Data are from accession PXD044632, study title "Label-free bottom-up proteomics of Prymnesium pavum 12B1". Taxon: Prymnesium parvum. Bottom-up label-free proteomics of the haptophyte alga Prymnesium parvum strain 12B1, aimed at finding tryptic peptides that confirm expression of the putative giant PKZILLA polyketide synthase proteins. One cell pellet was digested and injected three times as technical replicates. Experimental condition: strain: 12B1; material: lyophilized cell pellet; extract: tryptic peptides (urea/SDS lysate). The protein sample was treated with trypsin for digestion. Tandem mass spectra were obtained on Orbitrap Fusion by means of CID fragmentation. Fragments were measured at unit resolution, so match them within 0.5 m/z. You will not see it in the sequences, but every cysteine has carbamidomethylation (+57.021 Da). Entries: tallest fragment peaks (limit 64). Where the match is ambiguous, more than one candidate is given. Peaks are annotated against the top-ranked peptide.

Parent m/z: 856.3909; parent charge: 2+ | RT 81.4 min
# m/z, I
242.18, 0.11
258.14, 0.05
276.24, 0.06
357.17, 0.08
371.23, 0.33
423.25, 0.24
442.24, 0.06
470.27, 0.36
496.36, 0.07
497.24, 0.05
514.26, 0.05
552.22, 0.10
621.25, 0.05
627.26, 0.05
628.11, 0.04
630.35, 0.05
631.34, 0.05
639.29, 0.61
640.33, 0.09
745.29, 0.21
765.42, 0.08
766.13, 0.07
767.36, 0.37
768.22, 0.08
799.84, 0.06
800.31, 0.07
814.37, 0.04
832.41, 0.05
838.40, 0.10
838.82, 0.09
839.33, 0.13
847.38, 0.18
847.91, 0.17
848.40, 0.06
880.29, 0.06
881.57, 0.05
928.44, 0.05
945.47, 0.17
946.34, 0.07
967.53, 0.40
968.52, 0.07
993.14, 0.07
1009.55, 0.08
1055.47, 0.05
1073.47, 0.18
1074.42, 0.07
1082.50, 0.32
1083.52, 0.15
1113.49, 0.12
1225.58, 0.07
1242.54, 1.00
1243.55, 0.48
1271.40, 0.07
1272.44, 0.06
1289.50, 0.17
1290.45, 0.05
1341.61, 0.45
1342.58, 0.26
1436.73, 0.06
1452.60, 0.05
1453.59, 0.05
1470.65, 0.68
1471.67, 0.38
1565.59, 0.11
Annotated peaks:
1242.54  y_10
1470.65  y_12
639.29  y_5
1243.55  y_10 M+1
1341.61  y_11
967.53  y_8
1471.67  y_12 M+1
767.36  y_6
470.27  b_4
371.23  b_3
1082.50  y_9
1342.58  y_11 M+1
423.25  y_3
745.29  b_6
1073.47  b_9
847.38  p-H2O++
945.47  b_8
1289.50  b_11
1083.52  y_9 M+1
1565.59  b_13
242.18  b_2
552.22  y_4
640.33  y_5 M+1
768.22  y_6 M+1
946.34  b_8 M+1
1225.58  y_10-NH3
1074.42  b_9 M+1
968.52  y_8 M+1
1436.73  b_12
442.24  a_4
276.24  y_2
799.84  y_13++
832.41  b_7
621.25  y_5-H2O
630.35  b_5
258.14  y_2-H2O
928.44  b_8-NH3
1452.60  y_12-H2O
1290.45  b_11 M+1
1055.47  b_9-H2O
814.37  b_7-H2O
First choice: LQEVCDSLQSEFEK
Confidence: 99%
Alternatives: none found
Modified residues: only the fixed ones
Precursor error: -5.7 ppm
Matched intensity: 83%
Protein: FKBP3 basic tilted helix bundle domain-containing protein (AB1Y20_006610, A0AB34J193)
Position in protein: 238-251
Organism: Prymnesium parvum
Residues the ladder does not order: none